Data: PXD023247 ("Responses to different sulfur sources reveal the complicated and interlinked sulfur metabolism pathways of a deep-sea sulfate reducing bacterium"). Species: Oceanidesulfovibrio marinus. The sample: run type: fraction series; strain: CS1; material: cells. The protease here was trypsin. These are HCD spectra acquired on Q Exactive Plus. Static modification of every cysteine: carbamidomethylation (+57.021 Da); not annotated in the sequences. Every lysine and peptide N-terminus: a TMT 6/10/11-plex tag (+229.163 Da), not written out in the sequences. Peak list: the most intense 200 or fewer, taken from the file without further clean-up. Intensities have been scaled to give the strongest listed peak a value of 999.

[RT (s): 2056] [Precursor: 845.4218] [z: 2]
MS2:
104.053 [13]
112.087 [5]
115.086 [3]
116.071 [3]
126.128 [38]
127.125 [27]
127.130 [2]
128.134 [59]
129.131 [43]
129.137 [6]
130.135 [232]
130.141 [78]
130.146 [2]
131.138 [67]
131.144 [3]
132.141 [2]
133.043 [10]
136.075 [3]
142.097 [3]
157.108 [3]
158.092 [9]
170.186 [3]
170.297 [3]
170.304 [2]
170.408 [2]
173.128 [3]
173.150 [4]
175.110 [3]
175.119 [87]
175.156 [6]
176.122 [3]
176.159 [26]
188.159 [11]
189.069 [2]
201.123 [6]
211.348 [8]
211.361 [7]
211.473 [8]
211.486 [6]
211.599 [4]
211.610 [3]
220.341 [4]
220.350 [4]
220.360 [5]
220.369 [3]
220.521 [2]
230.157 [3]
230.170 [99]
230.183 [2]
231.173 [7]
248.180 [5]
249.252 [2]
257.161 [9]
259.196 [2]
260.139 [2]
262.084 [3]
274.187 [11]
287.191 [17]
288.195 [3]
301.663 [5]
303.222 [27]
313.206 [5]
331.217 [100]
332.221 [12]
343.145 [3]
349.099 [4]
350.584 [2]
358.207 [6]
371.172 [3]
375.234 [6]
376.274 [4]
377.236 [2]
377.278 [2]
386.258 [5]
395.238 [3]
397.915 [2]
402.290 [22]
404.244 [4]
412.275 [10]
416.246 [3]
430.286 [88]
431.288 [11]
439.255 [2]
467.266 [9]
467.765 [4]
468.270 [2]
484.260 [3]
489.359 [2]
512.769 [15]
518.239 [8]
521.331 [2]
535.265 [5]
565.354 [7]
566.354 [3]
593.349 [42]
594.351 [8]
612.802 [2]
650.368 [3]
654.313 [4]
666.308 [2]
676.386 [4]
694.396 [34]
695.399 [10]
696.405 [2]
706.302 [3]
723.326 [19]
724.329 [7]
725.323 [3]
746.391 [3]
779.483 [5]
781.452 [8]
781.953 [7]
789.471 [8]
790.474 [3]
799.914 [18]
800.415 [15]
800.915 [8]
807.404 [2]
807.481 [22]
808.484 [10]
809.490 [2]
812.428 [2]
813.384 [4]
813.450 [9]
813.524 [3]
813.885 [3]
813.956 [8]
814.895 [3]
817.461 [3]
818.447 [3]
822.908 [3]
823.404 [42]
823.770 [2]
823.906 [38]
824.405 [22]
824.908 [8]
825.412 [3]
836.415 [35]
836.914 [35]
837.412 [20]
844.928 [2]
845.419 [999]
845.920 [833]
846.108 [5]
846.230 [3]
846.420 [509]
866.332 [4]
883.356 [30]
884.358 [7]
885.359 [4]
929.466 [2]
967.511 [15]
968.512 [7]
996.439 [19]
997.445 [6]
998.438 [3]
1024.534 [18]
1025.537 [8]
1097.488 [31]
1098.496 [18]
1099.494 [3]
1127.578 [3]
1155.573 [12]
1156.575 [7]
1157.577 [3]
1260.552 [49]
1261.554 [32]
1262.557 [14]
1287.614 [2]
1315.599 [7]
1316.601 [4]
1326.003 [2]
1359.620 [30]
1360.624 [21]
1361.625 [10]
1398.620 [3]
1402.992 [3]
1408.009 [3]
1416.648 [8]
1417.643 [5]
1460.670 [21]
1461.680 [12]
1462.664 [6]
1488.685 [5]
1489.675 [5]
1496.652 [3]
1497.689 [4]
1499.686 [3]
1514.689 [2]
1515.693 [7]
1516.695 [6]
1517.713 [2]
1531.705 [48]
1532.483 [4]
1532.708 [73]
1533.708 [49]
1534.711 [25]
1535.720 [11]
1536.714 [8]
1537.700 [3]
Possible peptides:
- TVYTICGMCTVR (confident, 99%)
PTMs: only the fixed ones
Error: +2.3 ppm
Bond coverage: 11 of 11
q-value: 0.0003
Observed mass: 1688.829 Da
Residues the ladder does not order: none
Fragment assignments: 104.053 [imm. M], 112.087 [imm. R-NH3], 126.128 [tag reporter], 127.125 [tag reporter], 127.130 [tag reporter], 128.134 [tag reporter], 129.131 [tag reporter], 129.137 [tag reporter], 130.135 [tag reporter], 130.141 [tag reporter], 130.146 [tag reporter], 131.138 [tag reporter], 131.144 [tag reporter], 132.141 [tag reporter iso1], 133.043 [imm. C(cam)], 136.075 [imm. Y], 157.108 [y1-H2O], 158.092 [y1-NH3], 173.128 [internal TV-CO], 175.119 [y1], 176.122 [y1 iso1], 189.069 [internal GM], 201.123 [internal TV], 230.170 [whole tag], 231.173 [whole tag iso1], 257.161 [y2-NH3], 262.084 [internal CT], 274.187 [y2], 303.222 [a1], 331.217 [b1], 332.221 [b1 iso1], 349.099 [internal CGM], 358.207 [y3-NH3], 375.234 [y3], 402.290 [a2], 412.275 [b2-H2O], 430.286 [b2], 431.288 [b2 iso1], 518.239 [y4-NH3], 535.265 [y4], 565.354 [a3], 566.354 [a3 iso1], 593.349 [b3], 594.351 [b3 iso1], 666.308 [y5], 676.386 [b4-H2O], 694.396 [b4], 695.399 [b4 iso1], 696.405 [b4 iso2], 706.302 [y6-NH3], 723.326 [y6], 724.329 [y6 iso1], 779.483 [a5], 789.471 [b5-H2O], 790.474 [b5-H2O iso1], 807.481 [b5], 808.484 [b5 iso1], 809.490 [b5 iso2], 836.415 [precursor-H2O^2], 836.914 [precursor-H2O^2 iso1], 837.412 [precursor-H2O^2 iso2], 845.419 [precursor^2], 845.920 [precursor^2 iso1], 846.420 [precursor^2 iso2], 866.332 [y7-NH3], 883.356 [y7], 884.358 [y7 iso1], 885.359 [y7 iso2], 967.511 [b6], 968.512 [b6 iso1], 996.439 [y8], 997.445 [y8 iso1], 1024.534 [b7], 1025.537 [b7 iso1], 1097.488 [y9], 1098.496 [y9 iso1], 1099.494 [y9 iso2], 1127.578 [a8], 1155.573 [b8], 1156.575 [b8 iso1], 1157.577 [b8 iso2], 1260.552 [y10], 1261.554 [y10 iso1], 1262.557 [y10 iso2], 1287.614 [a9], 1315.599 [b9], 1316.601 [b9 iso1], 1359.620 [y11], 1360.624 [y11 iso1], 1361.625 [y11 iso2], 1416.648 [b10], 1417.643 [b10 iso1]